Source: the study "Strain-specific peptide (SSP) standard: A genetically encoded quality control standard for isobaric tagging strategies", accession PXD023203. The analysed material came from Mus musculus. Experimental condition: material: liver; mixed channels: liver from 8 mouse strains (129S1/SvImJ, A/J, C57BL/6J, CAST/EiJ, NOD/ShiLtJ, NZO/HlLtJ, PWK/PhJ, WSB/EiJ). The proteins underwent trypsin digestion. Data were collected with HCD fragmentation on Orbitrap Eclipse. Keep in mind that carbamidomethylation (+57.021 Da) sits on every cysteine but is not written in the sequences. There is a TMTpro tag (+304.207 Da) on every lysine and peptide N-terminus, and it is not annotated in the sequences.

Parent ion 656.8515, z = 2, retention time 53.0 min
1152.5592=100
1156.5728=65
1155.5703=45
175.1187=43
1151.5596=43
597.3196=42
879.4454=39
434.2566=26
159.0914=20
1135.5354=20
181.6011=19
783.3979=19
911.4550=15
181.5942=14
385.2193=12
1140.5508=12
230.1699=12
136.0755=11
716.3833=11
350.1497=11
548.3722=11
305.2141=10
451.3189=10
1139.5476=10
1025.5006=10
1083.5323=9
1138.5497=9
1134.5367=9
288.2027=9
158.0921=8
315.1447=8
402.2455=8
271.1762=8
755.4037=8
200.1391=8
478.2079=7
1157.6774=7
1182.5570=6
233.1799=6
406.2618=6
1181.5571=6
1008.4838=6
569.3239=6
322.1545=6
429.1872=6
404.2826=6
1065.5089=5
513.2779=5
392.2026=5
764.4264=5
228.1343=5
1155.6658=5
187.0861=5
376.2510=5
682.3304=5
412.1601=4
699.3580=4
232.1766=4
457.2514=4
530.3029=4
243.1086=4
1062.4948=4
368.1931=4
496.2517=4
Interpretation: EYWQNLR
Assignment confidence: confident, 99%
Monoisotopic mass: 1311.6896 Da; Error: -0.9 ppm; Protein match: Betaine--homocysteine S-methyltransferase 1 (Bhmt, O35490); Residues: 350-356; Taxon: Mus musculus; Neutral mass: 1311.688 Da
Annotation:
1152.5592=100 (?)
1156.5728=65 (?)
1155.5703=45 (?)
175.1187=43 (y1)
1151.5596=43 (?)
597.3196=42 (b2)
879.4454=39 (y6)
434.2566=26 (b1)
159.0914=20 (imm. W)
1135.5354=20 (?)
181.6011=19 (?)
783.3979=19 (b3)
911.4550=15 (b4)
181.5942=14 (?)
385.2193=12 (y3-17)
1140.5508=12 (?)
230.1699=12 (?)
136.0755=11 (imm. Y)
716.3833=11 (y5)
350.1497=11 (?)
548.3722=11 (?)
305.2141=10 (whole tag)
451.3189=10 (?)
1139.5476=10 (?)
1025.5006=10 (b5)
1083.5323=9 (?)
1138.5497=9 (?)
1134.5367=9 (?)
288.2027=9 (y2)
158.0921=8 (y1-17)
315.1447=8 (?)
402.2455=8 (y3)
271.1762=8 (y2-17)
755.4037=8 (a3)
200.1391=8 (?)
478.2079=7 (int. YWQ)
1157.6774=7 (?)
1182.5570=6 (?)
233.1799=6 (?)
406.2618=6 (a1)
1181.5571=6 (?)
1008.4838=6 (?)
569.3239=6 (a2)
322.1545=6 (?)
429.1872=6 (int. WQN)
404.2826=6 (?)
1065.5089=5 (?)
513.2779=5 (y4-17)
392.2026=5 (?)
764.4264=5 (?)
228.1343=5 (?)
1155.6658=5 (?)
187.0861=5 (?)
376.2510=5 (?)
682.3304=5 (?)
412.1601=4 (?)
699.3580=4 (y5-17)
232.1766=4 (?)
457.2514=4 (?)
530.3029=4 (y4)
243.1086=4 (?)
1062.4948=4 (?)
368.1931=4 (?)
496.2517=4 (?)